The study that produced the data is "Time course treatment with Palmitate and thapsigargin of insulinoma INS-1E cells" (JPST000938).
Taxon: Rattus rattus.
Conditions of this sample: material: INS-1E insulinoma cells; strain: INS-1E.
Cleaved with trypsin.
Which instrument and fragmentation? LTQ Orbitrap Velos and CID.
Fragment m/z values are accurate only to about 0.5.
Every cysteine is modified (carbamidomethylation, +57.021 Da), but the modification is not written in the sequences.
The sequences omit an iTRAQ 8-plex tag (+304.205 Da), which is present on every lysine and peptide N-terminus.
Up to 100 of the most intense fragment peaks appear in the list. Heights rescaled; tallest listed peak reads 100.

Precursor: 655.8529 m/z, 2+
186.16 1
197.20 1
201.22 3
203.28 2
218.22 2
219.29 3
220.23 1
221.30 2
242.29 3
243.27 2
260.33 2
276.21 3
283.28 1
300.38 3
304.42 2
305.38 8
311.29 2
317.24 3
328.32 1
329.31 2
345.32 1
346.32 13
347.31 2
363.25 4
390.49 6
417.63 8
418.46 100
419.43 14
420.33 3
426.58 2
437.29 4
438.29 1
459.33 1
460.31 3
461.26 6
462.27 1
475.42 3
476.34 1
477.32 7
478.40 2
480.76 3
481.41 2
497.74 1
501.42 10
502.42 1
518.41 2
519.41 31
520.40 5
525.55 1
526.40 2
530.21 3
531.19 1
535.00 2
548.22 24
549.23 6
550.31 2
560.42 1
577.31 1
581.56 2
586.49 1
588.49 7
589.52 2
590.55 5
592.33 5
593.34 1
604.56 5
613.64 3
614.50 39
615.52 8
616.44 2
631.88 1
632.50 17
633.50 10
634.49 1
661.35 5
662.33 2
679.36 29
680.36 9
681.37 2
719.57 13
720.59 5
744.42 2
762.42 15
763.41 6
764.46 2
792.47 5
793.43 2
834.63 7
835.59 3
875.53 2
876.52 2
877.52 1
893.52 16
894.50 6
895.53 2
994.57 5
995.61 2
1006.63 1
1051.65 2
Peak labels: [(260.33, "y(2)"), (317.24, "y(3)"), (477.32, "y(4)"), (592.33, "y(5)"), (679.36, "y(6)"), (792.47, "y(7)"), (893.52, "y(8)"), (418.46, "b(1)"), (519.41, "b(2)"), (632.50, "b(3)"), (719.57, "b(4)"), (834.63, "b(5)"), (994.57, "b(6)"), (242.29, "y(2)-H2O"), (460.31, "y(4)-NH3"), (661.35, "y(6)-H2O"), (875.53, "y(8)-H2O"), (876.52, "y(8)-NH3"), (501.42, "b(2)-H2O"), (614.50, "b(3)-H2O"), (390.49, "a(1)"), (604.56, "a(3)"), (419.43, "b(1) 13C"), (478.40, "y(4) 13C"), (502.42, "b(2)-H2O 13C"), (520.40, "b(2) 13C"), (593.34, "y(5) 13C"), (615.52, "b(3)-H2O 13C"), (680.36, "y(6) 13C"), (720.59, "b(4) 13C"), (793.43, "y(7) 13C"), (835.59, "b(5) 13C"), (877.52, "y(8)-NH3 13C"), (894.50, "y(8) 13C"), (995.61, "b(6) 13C")]
Suggested sequence: ITISDCGQL (0.90)
PTMs: only the fixed ones | Monoisotopic mass: 1309.6855 Da | Matched intensity: 64% | Observed mass: 1309.691 Da